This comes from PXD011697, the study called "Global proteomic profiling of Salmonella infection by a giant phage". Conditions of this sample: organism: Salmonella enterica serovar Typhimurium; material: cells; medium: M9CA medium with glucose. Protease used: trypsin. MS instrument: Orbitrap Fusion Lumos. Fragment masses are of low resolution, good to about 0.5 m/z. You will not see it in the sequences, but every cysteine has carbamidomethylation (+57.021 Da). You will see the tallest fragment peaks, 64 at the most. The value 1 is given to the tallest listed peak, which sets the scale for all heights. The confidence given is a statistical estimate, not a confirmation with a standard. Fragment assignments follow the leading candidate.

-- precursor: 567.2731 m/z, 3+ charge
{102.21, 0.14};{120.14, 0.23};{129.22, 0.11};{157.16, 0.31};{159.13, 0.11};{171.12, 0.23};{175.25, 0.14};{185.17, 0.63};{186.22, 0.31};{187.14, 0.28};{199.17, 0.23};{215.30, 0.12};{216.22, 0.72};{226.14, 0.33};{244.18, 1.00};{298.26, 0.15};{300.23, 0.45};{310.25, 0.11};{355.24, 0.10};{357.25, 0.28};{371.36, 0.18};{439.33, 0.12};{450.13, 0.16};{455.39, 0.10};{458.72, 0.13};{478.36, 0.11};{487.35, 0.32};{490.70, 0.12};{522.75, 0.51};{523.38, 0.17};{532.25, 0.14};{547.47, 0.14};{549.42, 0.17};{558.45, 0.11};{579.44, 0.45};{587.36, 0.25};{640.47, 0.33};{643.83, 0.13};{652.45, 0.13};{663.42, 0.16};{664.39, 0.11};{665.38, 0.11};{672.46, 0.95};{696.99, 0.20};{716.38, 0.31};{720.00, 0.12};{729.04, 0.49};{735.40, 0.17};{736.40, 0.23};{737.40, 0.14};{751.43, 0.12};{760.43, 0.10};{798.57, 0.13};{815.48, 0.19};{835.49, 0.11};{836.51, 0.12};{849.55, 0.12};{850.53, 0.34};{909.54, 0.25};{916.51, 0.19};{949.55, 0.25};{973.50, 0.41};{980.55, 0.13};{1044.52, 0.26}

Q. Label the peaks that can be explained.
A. {"175.25": "y(1) +R", "587.36": "y(4) +HM[Oxidation]Q", "716.38": "y(5) +E", "815.48": "y(6) +V", "916.51": "y(7) +T", "458.72": "y(7)^2", "973.50": "y(8) +G", "487.35": "y(8)^2", "1044.52": "y(9) +A", "522.75": "y(9)^2", "579.44": "y(10)^2 +L", "643.83": "y(11)^2 +E", "672.46": "y(12)^2 +G", "729.04": "y(13)^2 +I", "244.18": "b(2) +NE", "357.25": "b(3) +I", "157.16": "y(1)-18", "355.24": "b(7)-18^2", "216.22": "a(2)"}

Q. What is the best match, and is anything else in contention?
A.
* NEIGELAGTVEHM[Oxidation]QR	very high